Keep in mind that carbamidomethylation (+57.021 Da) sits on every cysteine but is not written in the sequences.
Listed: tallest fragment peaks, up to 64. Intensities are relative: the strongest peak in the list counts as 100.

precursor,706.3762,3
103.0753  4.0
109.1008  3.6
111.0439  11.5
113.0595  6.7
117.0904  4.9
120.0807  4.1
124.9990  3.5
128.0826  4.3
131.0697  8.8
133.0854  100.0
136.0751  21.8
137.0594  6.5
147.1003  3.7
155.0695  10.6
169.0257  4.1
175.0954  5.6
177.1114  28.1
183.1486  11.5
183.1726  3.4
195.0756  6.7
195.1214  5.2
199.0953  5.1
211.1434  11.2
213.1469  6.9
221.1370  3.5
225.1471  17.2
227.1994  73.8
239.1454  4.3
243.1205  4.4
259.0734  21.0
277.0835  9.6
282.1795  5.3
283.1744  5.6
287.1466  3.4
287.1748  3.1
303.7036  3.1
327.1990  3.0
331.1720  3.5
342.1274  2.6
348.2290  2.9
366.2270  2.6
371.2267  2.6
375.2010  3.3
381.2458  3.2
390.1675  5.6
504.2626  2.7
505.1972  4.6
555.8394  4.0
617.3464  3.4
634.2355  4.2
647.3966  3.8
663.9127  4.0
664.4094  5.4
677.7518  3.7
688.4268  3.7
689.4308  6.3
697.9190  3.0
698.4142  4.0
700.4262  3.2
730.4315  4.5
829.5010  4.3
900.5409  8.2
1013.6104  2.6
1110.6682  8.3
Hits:
1. [Acetyl]-SM[Oxidation]IDEPLYPIAVLIDELK (secure, 99%)
Modified residues: acetylation on the N-terminus and oxidation on M2 | Formula: C97H157N19O31S | Calculated monoisotopic mass: 2116.1014 Da | Precursor error: +2.6 ppm | Backbone bonds with an ion: 12 of 17 | Precursor neutral mass: 2116.107 Da | Stretches of unproven order: S1-M2, P6-Y8, E16-K18
Ion assignments:
y(3)++	195.1214
y(4)+	504.2626
y(5)+	617.3464
y(6)+	730.4315
y(7)+	829.5010
y(8)+	900.5409
y(9)+	1013.6104
y(10)+	1110.6682
y(10)++	555.8394
b(2)+	277.0835
b(3)+	390.1675
b(4)+	505.1972
b(5)+	634.2355
y(3)-H2O+	371.2267
b(2)-H2O+	259.0734
internal-PIA	282.1795
internal-DEP	342.1274
internal-PIAV	381.2458
imm Y	136.0751

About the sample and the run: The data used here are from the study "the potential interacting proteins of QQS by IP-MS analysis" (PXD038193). The specimen is from Arabidopsis thaliana. Conditions of this sample: material: anthers; time: flower stage 12-15; genotype: QQS overexpression (35S:QQS-Flag); extract: anti-FLAG immunoprecipitation. The sample was digested using trypsin. Spectra from LTQ, fragmentation method HCD.